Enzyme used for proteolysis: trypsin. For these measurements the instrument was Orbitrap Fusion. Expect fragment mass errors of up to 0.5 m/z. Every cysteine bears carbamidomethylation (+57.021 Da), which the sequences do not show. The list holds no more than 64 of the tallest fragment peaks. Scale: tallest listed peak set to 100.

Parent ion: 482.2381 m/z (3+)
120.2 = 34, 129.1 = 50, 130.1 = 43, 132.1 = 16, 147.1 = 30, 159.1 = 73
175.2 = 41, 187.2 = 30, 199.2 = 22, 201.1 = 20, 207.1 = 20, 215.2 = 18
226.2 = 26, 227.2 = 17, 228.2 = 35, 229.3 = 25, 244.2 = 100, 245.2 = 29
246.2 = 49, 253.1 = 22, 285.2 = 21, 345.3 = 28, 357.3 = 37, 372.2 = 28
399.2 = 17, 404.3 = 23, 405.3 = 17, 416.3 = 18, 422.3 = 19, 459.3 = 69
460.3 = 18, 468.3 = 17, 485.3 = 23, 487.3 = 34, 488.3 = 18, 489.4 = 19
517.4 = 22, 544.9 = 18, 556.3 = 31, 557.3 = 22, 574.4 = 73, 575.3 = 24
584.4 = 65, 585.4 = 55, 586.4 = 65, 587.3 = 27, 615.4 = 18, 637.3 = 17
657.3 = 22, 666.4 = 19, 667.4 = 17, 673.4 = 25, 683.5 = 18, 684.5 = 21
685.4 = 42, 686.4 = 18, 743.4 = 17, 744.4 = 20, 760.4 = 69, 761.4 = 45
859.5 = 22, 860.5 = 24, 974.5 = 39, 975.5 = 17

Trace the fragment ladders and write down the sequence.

The precursor has m/z 482.2381 and charge 3+, which gives a neutral mass of 1443.692 Da.

For the y series, read from the C-terminus and start from water plus a proton (19.018):
y1 175.2: +156.2 = R
y2 246.2: +71.0 = A
y3 345.3: +99.1 = V
y4 459.3: +114.0 = N
y5 574.4: +115.1 = D
y6 760.4: +186.0 = W
y7 859.5: +99.1 = V
y8 974.5: +115.0 = D
Remaining mass between the last y ion and MH+: 470.2 = a gap of unknown composition

b ladder as read from the N-terminus, with a proton (1.007) as the base:
b ion 187.2: +186.2 = a gap (could be W, or A + D, or E + G, or S + V, in either order)
b ion 586.4: +399.2 = a gap of unknown composition
b ion 685.4: +99.0 = V

Across the two ladders, b 187.2 to the complement of y 974.5: 284.0 = a gap (could be F + H, or H + M(+15.99), or K/Q + R, in either order)

Reading, N- to C-terminus: [186.2][284.0]DVWDNVAR (unresolved stretches are given as masses).

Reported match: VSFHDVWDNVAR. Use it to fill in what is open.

VS weighs 186.100, for the gap of 186.2.
FH weighs 284.127, for the gap of 284.0.
Whole peptide: calculated 1443.690 Da, measured 1443.692.

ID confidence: very strong, 99%
Peak identities: [(175.2, "y1"), (246.2, "y2"), (345.3, "y3"), (459.3, "y4"), (574.4, "y5"), (760.4, "y6"), (859.5, "y7"), (974.5, "y8"), (556.3, "y9++"), (673.4, "y11++"), (187.2, "b2"), (586.4, "b5"), (685.4, "b6"), (228.2, "y2-H2O"), (743.4, "y6-NH3"), (120.2, "Imm-F"), (159.1, "Imm-W"), (460.3, "y4 M+1"), (575.3, "y5 M+1"), (587.3, "b5 M+1"), (686.4, "b6 M+1"), (975.5, "y8 M+1")]